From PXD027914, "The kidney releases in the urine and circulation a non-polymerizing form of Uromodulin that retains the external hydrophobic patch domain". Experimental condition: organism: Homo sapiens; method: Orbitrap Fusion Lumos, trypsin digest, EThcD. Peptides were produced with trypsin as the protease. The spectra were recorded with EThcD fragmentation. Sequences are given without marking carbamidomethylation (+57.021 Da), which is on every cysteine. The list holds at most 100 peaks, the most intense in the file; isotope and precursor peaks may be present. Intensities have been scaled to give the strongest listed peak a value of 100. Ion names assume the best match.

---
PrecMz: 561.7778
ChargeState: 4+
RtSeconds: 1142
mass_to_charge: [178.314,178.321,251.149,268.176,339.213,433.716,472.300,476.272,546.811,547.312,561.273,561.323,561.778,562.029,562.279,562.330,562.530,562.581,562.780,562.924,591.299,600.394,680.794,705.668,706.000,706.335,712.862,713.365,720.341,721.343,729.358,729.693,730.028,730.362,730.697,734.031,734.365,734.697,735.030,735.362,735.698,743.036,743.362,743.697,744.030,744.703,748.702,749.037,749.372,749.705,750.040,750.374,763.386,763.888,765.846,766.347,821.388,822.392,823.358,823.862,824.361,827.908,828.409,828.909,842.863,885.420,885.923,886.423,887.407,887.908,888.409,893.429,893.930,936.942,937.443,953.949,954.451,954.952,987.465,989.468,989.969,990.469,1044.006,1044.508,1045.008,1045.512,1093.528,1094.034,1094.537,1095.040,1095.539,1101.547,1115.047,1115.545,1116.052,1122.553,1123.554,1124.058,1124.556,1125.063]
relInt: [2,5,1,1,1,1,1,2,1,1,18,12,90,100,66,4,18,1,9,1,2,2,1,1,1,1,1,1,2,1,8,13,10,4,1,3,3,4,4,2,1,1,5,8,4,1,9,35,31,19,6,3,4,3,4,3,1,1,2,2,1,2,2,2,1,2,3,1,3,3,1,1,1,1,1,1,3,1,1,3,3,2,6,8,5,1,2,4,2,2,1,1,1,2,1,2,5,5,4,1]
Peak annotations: 893.43 [y15(2+)] | 472.30 [z4] | 600.39 [z5] | 712.86 [z12(2+)] | 763.39 [z13(2+)] | 827.91 [z14(2+)] | 885.42 [z15(2+)] | 953.95 [z16(2+)] | 989.47 [z17(2+)] | 705.67 [z18(3+)] | 251.15 [b2] | 268.18 [c2] | 339.21 [c3] | 476.27 [c4] | 591.30 [c5] | 720.34 [c6] | 821.39 [c7] | 680.79 [c11(2+)] | 765.85 [c13(2+)] | 823.36 [c14(2+)] | 887.41 [c15(2+)] | 936.94 [c16(2+)] | 987.47 [c17(2+)] | 1044.01 [c18(2+)] | 561.78 [parent(4+)] | 748.70 [parent(3+)] | 1122.55 [parent(2+)] | 562.03 [parent(4+) M+1] | 562.28 [parent(4+) M+2] | 562.53 [parent(4+) M+3] | 706.00 [z18(3+) M+1] | 706.34 [z18(3+) M+2] | 713.37 [z12(2+) M+1] | 721.34 [c6 M+1] | 763.89 [z13(2+) M+1] | 766.35 [c13(2+) M+1] | 822.39 [c7 M+1] | 823.86 [c14(2+) M+1] | 824.36 [c14(2+) M+2] | 828.41 [z14(2+) M+1] | 828.91 [z14(2+) M+2] | 885.92 [z15(2+) M+1] | 886.42 [z15(2+) M+2] | 887.91 [c15(2+) M+1] | 888.41 [c15(2+) M+2] | 893.93 [y15(2+) M+1] | 937.44 [c16(2+) M+1] | 954.45 [z16(2+) M+1] | 954.95 [z16(2+) M+2] | 989.97 [z17(2+) M+1] | 990.47 [z17(2+) M+2] | 1044.51 [c18(2+) M+1] | 1045.01 [c18(2+) M+2] | 1045.51 [c18(2+) M+3]
Rank 1: LHAHDETNQCHIGDKVTIR
Confidence in the match: 0.99
Lower-ranked matches: n/a
Modified residues: only the fixed ones
Calculated mass: 2243.0865 Da
Share of listed intensity explained: 60%
Cleavages seen: 14 of 18
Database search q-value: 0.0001
Neutral mass: 2243.082 Da
Order not shown by the fragments: N8-H11, I12-G13